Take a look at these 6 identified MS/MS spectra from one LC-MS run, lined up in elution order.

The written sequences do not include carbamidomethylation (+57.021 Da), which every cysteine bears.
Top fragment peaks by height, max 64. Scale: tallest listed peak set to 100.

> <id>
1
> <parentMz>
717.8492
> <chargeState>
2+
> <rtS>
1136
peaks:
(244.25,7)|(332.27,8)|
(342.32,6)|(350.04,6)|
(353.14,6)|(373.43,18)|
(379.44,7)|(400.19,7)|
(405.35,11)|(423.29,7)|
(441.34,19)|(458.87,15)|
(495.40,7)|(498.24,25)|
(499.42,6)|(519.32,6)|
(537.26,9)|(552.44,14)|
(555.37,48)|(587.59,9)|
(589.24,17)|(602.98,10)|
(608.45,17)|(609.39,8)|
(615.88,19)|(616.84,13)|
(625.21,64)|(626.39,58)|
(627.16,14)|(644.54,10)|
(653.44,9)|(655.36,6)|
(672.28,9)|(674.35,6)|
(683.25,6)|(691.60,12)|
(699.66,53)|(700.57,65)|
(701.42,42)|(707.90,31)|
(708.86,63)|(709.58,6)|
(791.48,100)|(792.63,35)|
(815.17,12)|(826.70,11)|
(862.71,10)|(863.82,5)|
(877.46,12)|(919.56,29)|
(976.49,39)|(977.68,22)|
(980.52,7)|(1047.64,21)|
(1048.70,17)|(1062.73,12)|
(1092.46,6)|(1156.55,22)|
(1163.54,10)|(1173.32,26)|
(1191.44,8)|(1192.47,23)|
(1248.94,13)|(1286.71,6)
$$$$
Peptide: SVGGSAGGAPSAYEPK
P(correct): 99%
Intensity explained: 45%
Annotation:
373.43: y3
791.48: y7
862.71: y8
919.56: y9
976.49: y10
1047.64: y11
625.21: y14(2+)
674.35: y15(2+)
644.54: b9
1062.73: b13
519.32: y4-NH3
441.34: b6-H2O
498.24: b7-H2O
555.37: b8-H2O
708.86: p-H2O(2+)
499.42: b7-H2O iso1
792.63: y7 iso1
863.82: y8 iso1
977.68: y10 iso1
1048.70: y11 iso1

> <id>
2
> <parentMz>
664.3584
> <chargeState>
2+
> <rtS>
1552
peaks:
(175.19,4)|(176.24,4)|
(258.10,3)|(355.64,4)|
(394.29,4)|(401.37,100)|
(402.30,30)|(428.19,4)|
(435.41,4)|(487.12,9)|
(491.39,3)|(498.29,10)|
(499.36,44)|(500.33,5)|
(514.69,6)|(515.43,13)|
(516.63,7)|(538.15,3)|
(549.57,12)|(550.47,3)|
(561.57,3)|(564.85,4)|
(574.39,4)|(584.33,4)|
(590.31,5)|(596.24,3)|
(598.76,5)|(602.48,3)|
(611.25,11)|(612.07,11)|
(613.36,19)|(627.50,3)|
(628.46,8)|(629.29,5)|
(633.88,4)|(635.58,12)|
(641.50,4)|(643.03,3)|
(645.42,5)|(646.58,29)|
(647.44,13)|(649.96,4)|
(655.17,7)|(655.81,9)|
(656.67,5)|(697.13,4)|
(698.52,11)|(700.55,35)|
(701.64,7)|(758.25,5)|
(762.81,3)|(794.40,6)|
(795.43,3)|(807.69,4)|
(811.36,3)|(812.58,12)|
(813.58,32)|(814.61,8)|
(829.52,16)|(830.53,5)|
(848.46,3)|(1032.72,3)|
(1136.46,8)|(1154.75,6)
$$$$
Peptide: MVANVISNPNIR
P(correct): 90%
Intensity explained: 38%
Annotation:
175.19: y1
499.36: y4
613.36: y5
700.55: y6
813.58: y7
549.57: y10(2+)
515.43: b5
628.46: b6
829.52: b8
498.29: b5-NH3
698.52: b7-NH3
812.58: b8-NH3
500.33: y4 iso1
701.64: y6 iso1
814.61: y7 iso1
830.53: b8 iso1

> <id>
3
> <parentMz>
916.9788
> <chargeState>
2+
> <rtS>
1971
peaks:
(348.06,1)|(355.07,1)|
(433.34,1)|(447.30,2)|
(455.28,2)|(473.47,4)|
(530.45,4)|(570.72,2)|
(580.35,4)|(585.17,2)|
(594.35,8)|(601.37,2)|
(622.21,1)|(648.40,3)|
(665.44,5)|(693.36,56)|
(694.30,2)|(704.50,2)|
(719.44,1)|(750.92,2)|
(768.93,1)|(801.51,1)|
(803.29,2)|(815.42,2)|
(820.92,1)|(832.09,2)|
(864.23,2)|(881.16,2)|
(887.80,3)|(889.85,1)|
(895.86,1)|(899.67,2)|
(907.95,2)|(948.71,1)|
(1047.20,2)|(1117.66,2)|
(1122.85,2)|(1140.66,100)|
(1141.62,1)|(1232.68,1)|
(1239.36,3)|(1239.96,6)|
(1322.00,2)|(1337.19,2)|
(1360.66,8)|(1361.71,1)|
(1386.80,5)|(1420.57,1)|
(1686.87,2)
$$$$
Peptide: VAYIFVPEPTDQPTQK
P(correct): 99%
Intensity explained: 74%
Annotation:
473.47: y4
1140.66: y10
570.72: y10(2+)
1386.80: y12
832.09: y14(2+)
594.35: b5
693.36: b6
1117.66: b10
1360.66: b12
665.44: a6
694.30: b6 iso1
1141.62: y10 iso1
1361.71: b12 iso1

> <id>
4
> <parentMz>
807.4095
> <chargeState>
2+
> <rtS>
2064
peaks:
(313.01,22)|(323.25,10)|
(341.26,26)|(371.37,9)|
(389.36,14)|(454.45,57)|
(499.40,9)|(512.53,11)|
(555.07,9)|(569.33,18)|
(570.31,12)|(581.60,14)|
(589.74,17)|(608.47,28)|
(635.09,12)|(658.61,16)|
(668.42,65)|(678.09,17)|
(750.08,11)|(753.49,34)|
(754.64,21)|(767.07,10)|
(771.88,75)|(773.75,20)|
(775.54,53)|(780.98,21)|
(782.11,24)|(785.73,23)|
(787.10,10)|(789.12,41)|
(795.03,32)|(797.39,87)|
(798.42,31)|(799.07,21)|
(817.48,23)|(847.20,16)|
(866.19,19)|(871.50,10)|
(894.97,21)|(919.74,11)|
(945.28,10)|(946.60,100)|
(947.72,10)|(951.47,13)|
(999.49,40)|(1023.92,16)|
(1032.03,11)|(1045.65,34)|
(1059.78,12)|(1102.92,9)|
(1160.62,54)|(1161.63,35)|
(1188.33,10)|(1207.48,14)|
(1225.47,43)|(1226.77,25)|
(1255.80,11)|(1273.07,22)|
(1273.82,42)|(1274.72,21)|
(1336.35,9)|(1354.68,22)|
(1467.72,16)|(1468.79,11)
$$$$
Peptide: DPGALDVEPM(ox)AIEIK
P(correct): 98%
Intensity explained: 42%
Annotation:
389.36: y3
817.48: y7
946.60: y8
1045.65: y9
1160.62: y10
1273.82: y11
750.08: y14(2+)
341.26: b4
454.45: b5
569.33: b6
668.42: b7
797.39: b8
1354.68: b13
1467.72: b14
371.37: y3-H2O
323.25: b4-H2O
947.72: y8 iso1
1161.63: y10 iso1
1274.72: y11 iso1
1468.79: b14 iso1

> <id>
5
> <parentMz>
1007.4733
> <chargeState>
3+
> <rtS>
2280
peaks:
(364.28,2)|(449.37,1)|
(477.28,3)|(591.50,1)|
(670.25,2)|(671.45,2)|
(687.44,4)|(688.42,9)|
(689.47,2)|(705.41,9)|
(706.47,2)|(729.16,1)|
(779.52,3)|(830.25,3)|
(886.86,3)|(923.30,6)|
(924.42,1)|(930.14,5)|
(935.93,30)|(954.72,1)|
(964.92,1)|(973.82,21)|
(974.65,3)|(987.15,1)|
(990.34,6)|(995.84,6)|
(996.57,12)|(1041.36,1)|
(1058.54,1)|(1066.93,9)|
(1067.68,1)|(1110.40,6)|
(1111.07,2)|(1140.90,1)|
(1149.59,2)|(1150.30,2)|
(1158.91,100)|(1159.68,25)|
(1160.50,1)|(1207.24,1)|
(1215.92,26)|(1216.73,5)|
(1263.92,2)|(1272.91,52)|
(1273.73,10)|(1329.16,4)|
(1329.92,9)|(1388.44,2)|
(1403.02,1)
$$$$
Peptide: TDFINNPSWTWTTTEQDIGSHTIEAR
P(correct): 99%
Intensity explained: 72%
Annotation:
779.52: y14(2+)
830.25: y15(2+)
923.30: y16(2+)
1110.40: y19(2+)
1158.91: y20(2+)
1215.92: y21(2+)
1272.91: y22(2+)
1329.16: y23(2+)
935.93: y24(3+)
364.28: b3
477.28: b4
705.41: b6
1388.44: b24(2+)
687.44: b6-H2O
688.42: b6-NH3
973.82: y17(2+) or y25(3+)
1066.93: y18(2+) or b18-H2O(2+)
689.47: b6-NH3 iso1
706.47: b6 iso1

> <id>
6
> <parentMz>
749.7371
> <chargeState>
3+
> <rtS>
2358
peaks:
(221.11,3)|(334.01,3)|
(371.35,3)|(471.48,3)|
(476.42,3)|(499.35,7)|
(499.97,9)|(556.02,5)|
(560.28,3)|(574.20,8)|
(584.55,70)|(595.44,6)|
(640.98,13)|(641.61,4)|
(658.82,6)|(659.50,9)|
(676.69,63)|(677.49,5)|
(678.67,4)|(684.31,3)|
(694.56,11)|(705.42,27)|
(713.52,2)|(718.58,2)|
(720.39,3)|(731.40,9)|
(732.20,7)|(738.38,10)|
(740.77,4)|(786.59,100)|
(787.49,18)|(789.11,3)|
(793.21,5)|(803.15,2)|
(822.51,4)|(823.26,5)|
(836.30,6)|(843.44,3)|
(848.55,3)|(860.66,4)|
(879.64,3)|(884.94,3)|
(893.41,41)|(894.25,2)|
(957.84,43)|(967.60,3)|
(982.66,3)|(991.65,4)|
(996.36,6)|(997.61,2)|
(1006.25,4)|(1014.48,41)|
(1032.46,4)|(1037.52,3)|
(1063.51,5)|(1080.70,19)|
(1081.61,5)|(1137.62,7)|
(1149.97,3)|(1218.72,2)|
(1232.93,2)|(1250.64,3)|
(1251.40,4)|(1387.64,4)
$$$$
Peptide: GYLENVYQIGLHPLTNFLR
P(correct): 99%
Intensity explained: 67%
Annotation:
860.66: y7
556.02: y9(2+)
584.55: y10(2+)
640.98: y11(2+)
786.59: y13(2+)
836.30: y14(2+)
893.41: y15(2+)
957.84: y16(2+)
1014.48: y17(2+)
221.11: b2
967.60: b8
1080.70: b9
1137.62: b10
1250.64: b11
694.56: b12(2+)
659.50: b6-NH3
822.51: b7-NH3
676.69: y17(3+) or b6
1081.61: b9 iso1

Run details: The sample: organism: bioreactor sludge metagenome; material: anaerobic bioreactor sludge; extract: SDS-PAGE gel fraction, trypsin digest; method: nanoLC-MS/MS, LTQ-Orbitrap. Peptides were produced with trypsin as the protease. Fragmentation by CID. Expect fragment mass errors of up to 0.5 m/z.